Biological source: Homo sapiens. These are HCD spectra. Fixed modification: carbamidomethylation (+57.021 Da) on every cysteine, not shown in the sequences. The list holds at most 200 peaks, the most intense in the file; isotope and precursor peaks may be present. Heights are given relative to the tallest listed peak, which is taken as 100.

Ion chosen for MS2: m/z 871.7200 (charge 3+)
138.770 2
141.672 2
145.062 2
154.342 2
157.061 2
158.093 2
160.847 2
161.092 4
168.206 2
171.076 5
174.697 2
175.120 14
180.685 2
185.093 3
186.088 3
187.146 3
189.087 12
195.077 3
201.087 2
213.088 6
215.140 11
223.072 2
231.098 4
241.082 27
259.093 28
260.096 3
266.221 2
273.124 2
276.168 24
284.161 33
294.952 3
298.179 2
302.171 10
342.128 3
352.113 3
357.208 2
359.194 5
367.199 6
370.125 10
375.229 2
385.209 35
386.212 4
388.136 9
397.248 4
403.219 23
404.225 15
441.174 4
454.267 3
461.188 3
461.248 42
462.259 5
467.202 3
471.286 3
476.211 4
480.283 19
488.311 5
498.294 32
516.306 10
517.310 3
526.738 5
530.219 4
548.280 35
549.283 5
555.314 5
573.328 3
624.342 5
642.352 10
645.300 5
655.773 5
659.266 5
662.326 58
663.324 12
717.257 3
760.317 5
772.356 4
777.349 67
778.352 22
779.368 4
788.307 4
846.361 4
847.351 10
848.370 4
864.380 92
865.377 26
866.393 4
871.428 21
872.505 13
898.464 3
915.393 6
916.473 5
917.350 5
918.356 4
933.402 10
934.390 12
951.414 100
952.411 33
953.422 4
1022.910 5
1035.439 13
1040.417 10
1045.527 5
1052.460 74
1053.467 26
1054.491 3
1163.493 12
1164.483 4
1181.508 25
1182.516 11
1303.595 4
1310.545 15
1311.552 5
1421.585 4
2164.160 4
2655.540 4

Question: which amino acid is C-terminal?
Residue: arginine (R).

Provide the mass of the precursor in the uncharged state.
2612.138 Da, calculated as (m/z − 1.00728) × 3.

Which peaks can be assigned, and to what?
175.120 (y1), 276.168 (y2), 461.248 (y4), 548.280 (y5), 662.326 (y6), 777.349 (y7), 864.380 (y8), 951.414 (y9), 476.211 (y9²⁺), 1052.460 (y10), 526.738 (y10²⁺), 1181.508 (y11), 1310.545 (y12), 655.773 (y12²⁺), 189.087 (b2), 302.171 (b3), 403.219 (b4), 516.306 (b5), 573.328 (b6), 916.473 (b10), 1045.527 (b11), 1303.595 (b13), 158.093 (y1-NH3), 645.300 (y6-NH3), 760.317 (y7-NH3), 846.361 (y8-H2O), 847.351 (y8-NH3), 933.402 (y9-H2O), 934.390 (y9-NH3), 467.202 (y9-H2O²⁺), 1035.439 (y10-NH3), 1163.493 (y11-H2O), 1421.585 (y13-H2O), 1040.417 (y20-H2O²⁺), 171.076 (b2-H2O), 284.161 (b3-H2O), 385.209 (b4-H2O), 498.294 (b5-H2O), 555.314 (b6-H2O), 642.352 (b7-H2O), 898.464 (b10-H2O), 161.092 (a2), 488.311 (a5), 145.062 (internal-GS), 186.088 (internal-GQ), 187.146 (internal-LT-CO), 201.087 (internal-AE), 213.088 (internal-ET-H2O), 215.140 (internal-LT), 231.098 (internal-ET), 241.082 (internal-EE-H2O), 259.093 (internal-EE), 359.194 (internal-TLGS), 370.125 (internal-EEE-H2O), 388.136 (internal-EEE), 260.096 (internal-EE M+1), 386.212 (b4-H2O M+1), 517.310 (b5 M+1), 549.283 (y5 M+1), 663.324 (y6 M+1), 778.352 (y7 M+1), 865.377 (y8 M+1), 952.411 (y9 M+1), 953.422 (y9 M+2), 1053.467 (y10 M+1), 1182.516 (y11 M+1), 1311.552 (y12 M+1)

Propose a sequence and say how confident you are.
TSLTLGSGQAEEEEETSSDNSGQTR
How sure: almost certain, 99%

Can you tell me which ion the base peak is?
What appears at m/z 951.414 is y9, namely the last 9 residues (SSDNSGQTR), charge 1+.